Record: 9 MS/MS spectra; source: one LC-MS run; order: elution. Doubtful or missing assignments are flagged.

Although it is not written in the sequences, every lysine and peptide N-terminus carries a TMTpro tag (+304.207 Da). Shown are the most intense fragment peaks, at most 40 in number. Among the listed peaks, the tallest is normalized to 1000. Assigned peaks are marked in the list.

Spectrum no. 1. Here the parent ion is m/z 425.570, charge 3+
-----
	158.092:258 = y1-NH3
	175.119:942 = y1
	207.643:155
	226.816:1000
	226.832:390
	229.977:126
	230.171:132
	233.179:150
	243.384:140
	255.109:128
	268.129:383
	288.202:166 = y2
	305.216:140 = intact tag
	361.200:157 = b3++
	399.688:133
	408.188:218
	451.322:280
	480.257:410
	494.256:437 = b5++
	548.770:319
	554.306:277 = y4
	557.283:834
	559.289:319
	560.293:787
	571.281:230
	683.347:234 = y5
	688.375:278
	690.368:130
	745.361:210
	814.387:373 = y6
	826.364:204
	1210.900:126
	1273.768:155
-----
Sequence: RMEEHLR
Confidence: fairly confident, 90%
Elemental formula: C47[13C]7H92N16[15N]2O15S

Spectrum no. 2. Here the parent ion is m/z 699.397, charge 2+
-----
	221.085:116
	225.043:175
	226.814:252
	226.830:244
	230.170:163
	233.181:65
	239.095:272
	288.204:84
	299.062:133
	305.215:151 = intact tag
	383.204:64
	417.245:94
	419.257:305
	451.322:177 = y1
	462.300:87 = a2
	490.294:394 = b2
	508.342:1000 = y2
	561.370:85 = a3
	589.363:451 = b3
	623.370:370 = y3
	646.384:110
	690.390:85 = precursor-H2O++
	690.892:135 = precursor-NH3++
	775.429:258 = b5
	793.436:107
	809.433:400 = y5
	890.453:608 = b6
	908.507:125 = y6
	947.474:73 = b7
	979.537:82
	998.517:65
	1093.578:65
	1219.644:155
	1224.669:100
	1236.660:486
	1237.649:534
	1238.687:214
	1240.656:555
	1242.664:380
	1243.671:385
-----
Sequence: ANVADDGK
Confidence: doubtful, 35%
Also possible: AVNADDGK, doubtful, 10%; anything else, tentative, 55%
Two adjacent residues could be the other way round.

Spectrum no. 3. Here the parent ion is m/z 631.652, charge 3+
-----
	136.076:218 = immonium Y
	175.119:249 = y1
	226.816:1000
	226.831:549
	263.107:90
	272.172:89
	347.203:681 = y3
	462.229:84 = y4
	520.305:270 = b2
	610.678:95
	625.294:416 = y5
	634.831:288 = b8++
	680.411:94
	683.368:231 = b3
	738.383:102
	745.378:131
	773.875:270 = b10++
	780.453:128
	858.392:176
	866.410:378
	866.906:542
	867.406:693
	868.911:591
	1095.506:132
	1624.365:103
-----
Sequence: TNYVSRQDYDTAR
Confidence: confident, 98%
Elemental formula: C74[13C]7H126N22[15N]2O28

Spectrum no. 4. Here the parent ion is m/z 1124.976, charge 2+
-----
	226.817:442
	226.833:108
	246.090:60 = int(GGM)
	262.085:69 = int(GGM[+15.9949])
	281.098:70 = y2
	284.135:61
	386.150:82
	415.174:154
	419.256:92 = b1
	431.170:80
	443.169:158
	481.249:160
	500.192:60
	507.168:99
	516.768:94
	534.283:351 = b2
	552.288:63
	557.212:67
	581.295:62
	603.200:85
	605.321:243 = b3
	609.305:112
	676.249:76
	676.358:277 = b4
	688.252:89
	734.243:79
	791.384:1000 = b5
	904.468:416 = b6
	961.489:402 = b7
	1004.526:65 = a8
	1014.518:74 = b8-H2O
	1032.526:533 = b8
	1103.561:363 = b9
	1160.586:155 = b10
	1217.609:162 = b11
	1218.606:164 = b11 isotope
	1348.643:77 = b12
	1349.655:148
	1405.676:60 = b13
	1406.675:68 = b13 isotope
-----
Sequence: NDAADLGAAGGMGGM[+15.9949]GGMGGMM
Confidence: tentative, 45%
Also possible: NDAADLGAAGGMGGMGGM[+15.9949]GGMM, tentative, 45%; NDAADLGAAGGMGGMGGMGGM[+15.9949]M, doubtful, 5%
Same sequence; the site is what is uncertain.

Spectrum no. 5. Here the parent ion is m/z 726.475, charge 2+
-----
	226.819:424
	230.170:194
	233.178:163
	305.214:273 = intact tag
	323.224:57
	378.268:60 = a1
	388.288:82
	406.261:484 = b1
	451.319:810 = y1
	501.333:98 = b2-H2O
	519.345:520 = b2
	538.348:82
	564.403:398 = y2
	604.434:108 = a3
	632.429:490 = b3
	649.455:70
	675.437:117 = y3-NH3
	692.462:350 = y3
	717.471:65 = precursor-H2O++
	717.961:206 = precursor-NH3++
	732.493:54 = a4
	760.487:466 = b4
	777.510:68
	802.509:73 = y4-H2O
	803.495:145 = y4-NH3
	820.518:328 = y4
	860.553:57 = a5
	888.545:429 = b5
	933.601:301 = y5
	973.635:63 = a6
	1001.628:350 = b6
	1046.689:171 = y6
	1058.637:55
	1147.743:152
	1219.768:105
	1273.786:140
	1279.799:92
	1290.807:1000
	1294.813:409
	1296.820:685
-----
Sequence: TLLQQLK
Confidence: confident, 98%
Elemental formula: C54[13C]14H120N12[15N]4O17

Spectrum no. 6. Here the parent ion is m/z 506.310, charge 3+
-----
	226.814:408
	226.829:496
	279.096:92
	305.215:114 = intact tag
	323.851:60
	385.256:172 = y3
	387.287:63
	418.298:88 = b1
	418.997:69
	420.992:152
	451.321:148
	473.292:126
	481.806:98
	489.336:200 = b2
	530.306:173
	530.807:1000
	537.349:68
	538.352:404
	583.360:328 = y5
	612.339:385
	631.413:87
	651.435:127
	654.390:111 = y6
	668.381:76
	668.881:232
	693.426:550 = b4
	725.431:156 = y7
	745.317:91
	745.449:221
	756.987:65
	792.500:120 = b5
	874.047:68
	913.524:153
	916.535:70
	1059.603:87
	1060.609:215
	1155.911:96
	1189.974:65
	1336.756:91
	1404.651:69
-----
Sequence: LAFGVAAPTPIR
Confidence: confident, 99%
Elemental formula: C65[13C]7H118N16[15N]2O17

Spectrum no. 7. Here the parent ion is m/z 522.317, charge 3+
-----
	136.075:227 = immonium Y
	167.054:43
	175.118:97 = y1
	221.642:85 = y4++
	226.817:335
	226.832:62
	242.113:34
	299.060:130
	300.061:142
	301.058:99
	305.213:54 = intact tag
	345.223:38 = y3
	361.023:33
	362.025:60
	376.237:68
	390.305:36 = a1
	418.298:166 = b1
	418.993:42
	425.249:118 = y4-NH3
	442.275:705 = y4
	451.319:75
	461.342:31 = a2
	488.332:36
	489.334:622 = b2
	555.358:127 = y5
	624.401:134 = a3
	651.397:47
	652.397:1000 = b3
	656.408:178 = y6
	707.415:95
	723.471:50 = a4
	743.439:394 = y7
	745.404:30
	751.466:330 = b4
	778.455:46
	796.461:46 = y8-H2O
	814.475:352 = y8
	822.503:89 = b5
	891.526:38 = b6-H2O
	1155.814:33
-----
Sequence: LAYVASTLPAVR
Confidence: confident, 99%
Elemental formula: C66[13C]7H122N16[15N]2O19

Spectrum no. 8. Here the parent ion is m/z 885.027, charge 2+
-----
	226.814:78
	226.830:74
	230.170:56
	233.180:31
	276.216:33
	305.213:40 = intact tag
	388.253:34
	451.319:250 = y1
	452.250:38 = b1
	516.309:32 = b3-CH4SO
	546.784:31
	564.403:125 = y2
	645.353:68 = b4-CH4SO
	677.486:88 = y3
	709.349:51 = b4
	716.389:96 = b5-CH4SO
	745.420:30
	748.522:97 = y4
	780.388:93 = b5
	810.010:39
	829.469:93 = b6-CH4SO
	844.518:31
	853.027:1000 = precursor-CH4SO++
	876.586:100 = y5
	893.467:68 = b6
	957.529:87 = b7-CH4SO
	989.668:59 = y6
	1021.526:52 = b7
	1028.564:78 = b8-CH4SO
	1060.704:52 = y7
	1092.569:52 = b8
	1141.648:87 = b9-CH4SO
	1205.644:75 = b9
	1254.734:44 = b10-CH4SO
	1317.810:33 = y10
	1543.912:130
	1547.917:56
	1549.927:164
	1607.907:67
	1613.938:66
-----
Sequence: M[+15.9949]GAEAIQALLK
Confidence: confident, 99%
Elemental formula: C66[13C]14H139N15[15N]4O22S

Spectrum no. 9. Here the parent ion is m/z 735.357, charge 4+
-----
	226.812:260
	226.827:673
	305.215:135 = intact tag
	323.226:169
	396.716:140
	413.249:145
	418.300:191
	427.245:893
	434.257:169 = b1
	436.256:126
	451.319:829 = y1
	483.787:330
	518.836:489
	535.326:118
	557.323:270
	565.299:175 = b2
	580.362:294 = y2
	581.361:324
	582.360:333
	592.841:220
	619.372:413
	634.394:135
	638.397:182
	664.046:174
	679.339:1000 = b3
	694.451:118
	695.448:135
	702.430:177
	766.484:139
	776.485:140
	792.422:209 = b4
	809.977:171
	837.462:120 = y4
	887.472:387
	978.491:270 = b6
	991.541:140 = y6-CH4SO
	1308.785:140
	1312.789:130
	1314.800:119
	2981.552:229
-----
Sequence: EMNIADYDAELWQAM[+15.9949]EQEK
Confidence: fairly confident, 90%
Elemental formula: C115[13C]14H198N26[15N]4O43S2

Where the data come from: Cleavage enzyme: trypsin. Instrument = Orbitrap Fusion Lumos.